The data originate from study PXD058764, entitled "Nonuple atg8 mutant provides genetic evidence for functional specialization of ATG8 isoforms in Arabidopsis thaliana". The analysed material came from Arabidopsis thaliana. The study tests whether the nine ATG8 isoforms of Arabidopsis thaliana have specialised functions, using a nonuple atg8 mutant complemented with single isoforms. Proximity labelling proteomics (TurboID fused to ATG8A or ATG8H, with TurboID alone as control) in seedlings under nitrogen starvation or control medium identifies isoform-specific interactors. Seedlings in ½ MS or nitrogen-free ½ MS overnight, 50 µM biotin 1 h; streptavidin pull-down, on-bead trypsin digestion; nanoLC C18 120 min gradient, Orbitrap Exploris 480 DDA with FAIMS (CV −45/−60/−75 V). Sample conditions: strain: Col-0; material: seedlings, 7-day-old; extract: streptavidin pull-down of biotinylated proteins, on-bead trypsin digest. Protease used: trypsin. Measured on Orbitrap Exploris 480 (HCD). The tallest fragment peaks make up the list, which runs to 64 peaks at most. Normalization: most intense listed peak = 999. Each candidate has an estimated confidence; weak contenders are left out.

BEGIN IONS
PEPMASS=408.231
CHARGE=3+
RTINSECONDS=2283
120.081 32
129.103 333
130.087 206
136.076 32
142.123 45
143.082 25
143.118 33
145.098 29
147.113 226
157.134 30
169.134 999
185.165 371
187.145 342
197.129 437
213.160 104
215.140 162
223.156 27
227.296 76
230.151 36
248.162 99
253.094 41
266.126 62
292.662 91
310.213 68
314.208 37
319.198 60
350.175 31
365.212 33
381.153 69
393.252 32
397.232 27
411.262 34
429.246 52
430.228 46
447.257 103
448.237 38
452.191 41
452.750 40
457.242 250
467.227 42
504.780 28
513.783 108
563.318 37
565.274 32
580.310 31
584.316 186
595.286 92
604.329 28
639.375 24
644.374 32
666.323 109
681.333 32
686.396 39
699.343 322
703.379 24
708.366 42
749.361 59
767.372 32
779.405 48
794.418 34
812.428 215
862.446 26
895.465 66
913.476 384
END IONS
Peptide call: PVITIDHQATK (almost certain, 99%)
Mods: none | Elemental formula: C54H91N15O17 | Protein: Coilin (COIL, Q8RWK8) | Position in protein: 295-305 | Taxon: Arabidopsis thaliana | Measured neutral mass: 1221.671 Da | Order taken from the database: none
Labelled peaks: {"y1-H2O": 129.103, "y1-NH3": 130.087, "y1": 147.113, "a2": 169.134, "int. VI-CO": 185.165, "int. IT-CO": 187.145, "b2": 197.129, "int. VI": 213.160, "int. IT": 215.140, "y2-H2O": 230.151, "y2": 248.162, "int. DH": 253.094, "int. HQ": 266.126, "y5^2": 292.662, "b3": 310.213, "int. VIT": 314.208, "y3": 319.198, "y6^2": 350.175, "int. DHQ": 381.153, "b4-H2O": 393.252, "b4": 411.262, "y4-H2O": 429.246, "y4-NH3": 430.228, "y4": 447.257, "y8-H2O^2": 448.237, "int. DHQA": 452.191, "b8^2": 452.750, "y8^2": 457.242, "int. TIDH": 467.227, "y9-H2O^2": 504.780, "y9^2": 513.783, "y10^2": 563.318, "y5": 584.316, "b6": 639.375, "y6-H2O": 681.333, "y6": 699.343, "y7-H2O": 794.418, "y7": 812.428, "y8-H2O": 895.465, "y8": 913.476}